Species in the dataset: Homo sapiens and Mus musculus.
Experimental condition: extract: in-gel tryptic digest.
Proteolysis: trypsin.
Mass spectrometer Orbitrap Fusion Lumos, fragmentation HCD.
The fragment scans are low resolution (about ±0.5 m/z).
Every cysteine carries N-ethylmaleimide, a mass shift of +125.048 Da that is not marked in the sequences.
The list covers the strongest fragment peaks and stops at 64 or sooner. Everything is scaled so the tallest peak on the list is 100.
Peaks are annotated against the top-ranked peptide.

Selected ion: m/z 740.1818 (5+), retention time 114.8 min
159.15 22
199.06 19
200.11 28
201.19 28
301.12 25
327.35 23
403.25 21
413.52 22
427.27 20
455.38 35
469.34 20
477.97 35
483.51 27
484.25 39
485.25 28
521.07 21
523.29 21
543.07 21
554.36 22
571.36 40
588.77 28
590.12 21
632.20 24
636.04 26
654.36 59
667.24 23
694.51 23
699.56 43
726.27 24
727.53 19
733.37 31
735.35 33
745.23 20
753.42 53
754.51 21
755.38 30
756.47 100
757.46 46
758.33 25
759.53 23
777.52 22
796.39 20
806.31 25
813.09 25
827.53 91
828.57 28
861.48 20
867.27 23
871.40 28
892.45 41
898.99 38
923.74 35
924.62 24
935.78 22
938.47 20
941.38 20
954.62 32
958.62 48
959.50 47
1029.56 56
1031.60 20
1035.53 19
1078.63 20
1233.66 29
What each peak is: y4 484.25 | y5 +S 571.36 | y6 +Q 699.56 | y7 +G 756.47 | y8 +A 827.53 | y9 +M 958.62 | y10 +A 1029.56 | y12 +GM(ox) 1233.66 | b2 +AQ 200.11 | b5 +AAL 455.38 | b7 +QA 654.36 | b8 +V 753.42 | b10 +NS 954.62 | b10²⁺ 477.97 | y5-NH3 554.36 | b11-H2O 1035.53 | a5 427.27 | b8 isotope 754.51 | y7 isotope 757.46 | y8 isotope 828.57
Suggested sequence: AQAALQAVNSVQSGNLALAASAAAVDAGM(ox)AMAGQSPVLR - 90%
Chemical formula: C154H262N48O53S2
Calculated mass: 3695.8723 Da
Share of listed intensity explained: 44%
Cleavages seen: 13 of 38
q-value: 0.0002
Neutral mass: 3695.873 Da
Order taken from the database: A1-Q2, A3-L5, Q6-A7, N9-S10, V11-A27, G28-M29, P36-R39